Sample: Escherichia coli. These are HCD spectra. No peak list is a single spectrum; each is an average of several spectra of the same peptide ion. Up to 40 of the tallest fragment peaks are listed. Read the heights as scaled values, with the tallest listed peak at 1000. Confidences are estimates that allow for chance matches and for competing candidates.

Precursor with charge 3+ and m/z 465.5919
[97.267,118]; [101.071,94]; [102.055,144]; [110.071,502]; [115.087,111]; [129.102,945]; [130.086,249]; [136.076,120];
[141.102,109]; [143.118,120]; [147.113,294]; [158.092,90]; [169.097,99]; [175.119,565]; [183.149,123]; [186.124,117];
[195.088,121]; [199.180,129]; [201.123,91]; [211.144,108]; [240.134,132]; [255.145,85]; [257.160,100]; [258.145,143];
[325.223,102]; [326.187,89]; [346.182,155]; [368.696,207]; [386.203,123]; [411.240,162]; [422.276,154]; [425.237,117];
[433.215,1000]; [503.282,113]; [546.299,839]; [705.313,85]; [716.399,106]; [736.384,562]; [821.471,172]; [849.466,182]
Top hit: VHRGTGAGIISNGR
Match probability: 90%
Modified residues: none; Theoretical neutral mass: 1393.7538 Da; Explained intensity: 52%; Backbone bonds with an ion: 6 of 13; Protein match: DNA-binding transcriptional dual regulator NagC (nagC, P0AF20); Species: Escherichia coli
Peak assignments: 433.215 is y4, 546.299 is y5, 175.119 is y1, 736.384 is b8, 110.071 is Imm-H, 368.696 is b8^2, 849.466 is b9, 821.471 is a9, 346.182 is y3, 425.237 is b9^2, 716.399 is y7, 201.123 is internal IS, 158.092 is y1-NH3